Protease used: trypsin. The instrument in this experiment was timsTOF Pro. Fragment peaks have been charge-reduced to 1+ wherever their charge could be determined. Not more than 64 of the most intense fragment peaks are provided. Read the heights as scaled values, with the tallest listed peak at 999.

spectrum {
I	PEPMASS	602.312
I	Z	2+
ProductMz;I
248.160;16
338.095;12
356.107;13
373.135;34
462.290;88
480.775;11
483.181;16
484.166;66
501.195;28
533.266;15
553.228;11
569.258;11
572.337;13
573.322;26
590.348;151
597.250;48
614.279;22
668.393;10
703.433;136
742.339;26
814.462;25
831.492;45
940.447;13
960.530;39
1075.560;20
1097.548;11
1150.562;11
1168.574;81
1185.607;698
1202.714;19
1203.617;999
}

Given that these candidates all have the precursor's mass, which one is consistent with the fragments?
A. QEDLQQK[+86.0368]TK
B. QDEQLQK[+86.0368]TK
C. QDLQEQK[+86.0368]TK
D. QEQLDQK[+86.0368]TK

QDEQLQK[+86.0368]TK (B). Matched b and y ions: 8 for A, 12 for B, 8 for C and 6 for D.

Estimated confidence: fairly confident
Peaks accounted for: 1203.617 prec | 590.348 y4 | 703.433 y5 | 462.290 y3 | 484.166 b4-NH3 | 597.250 b5-NH3 | 831.492 y6 | 960.530 y7 | 373.135 b3 | 501.195 b4 | 573.322 y4-NH3 | 742.339 b6 | 814.462 y6-NH3 | 614.279 b5 | 1075.560 y8 | 248.160 y2 | 483.181 b4-H2O | 356.107 b3-NH3 | 572.337 y4-H2O | 480.775 y7 2+